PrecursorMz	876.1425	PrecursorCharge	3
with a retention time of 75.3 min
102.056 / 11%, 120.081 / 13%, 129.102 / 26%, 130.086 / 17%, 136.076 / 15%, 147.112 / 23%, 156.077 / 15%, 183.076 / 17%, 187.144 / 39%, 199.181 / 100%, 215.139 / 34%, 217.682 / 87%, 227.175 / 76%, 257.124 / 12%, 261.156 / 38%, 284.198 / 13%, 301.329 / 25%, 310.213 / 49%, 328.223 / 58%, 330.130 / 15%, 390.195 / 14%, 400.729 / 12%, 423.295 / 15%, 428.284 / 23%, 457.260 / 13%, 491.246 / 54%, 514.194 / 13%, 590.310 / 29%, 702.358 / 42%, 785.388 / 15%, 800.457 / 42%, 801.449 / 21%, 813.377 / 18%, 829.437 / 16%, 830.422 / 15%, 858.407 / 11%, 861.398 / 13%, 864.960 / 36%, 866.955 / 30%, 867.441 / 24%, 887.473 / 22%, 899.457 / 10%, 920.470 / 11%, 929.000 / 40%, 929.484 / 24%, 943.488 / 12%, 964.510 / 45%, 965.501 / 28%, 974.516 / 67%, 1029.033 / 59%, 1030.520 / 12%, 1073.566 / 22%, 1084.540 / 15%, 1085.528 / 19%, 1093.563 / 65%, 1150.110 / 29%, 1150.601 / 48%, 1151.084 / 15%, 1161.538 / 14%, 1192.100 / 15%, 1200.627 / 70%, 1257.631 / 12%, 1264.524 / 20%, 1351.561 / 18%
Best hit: LLTLEEAQARTQAQVSSPIVTENK, probability 99%
Chemical formula: C112H192N32O40
Theoretical neutral mass: 2625.3974 Da
Error: +3.2 ppm
Intensity explained: 64%
Protein match: Rho GTPase-activating protein 32 (Arhgap32, Q811P8)
Protein's organism: Mus musculus
Order not shown by the fragments: R10-Q14, P18-I19
Fragment annotation: 102.06 = immonium E | 129.10 = y1-H2O | 130.09 = y1-NH3 | 147.11 = y1 | 187.14 = internal-LT-CO | 199.18 = a2 | 215.14 = internal-LT | 227.18 = b2 | 261.16 = y2 | 310.21 = b3-H2O | 328.22 = b3 | 330.13 = internal-EEA | 390.20 = y3 | 400.73 = y7^2 | 423.30 = b4-H2O | 491.25 = y4 | 590.31 = y5 | 800.46 = y7 | 829.44 = y15^2 | 864.96 = y16^2 | 887.47 = y8 | 920.47 = y17-NH3^2 | 929.00 = y17^2 | 964.51 = y18^2 | 974.52 = y9 | 1029.03 = y19^2 | 1073.57 = y10 | 1084.54 = y20-H2O^2 | 1093.56 = y20^2 | 1150.11 = y21^2 | 1192.10 = y22-NH3^2 | 1200.63 = y22^2

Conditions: Material from Mus musculus was analysed. Brain regions lysed in SDS; MED FASP digestion with LysC then trypsin without cysteine alkylation; LC-MS/MS on Q Exactive HF; MaxQuant analysis with total protein approach quantification. Conditions of this sample: strain: C57BL/10J; extract: SDS lysate, MED FASP LysC and trypsin digest. Enzyme used for proteolysis: trypsin. Acquired on Q Exactive HF with HCD.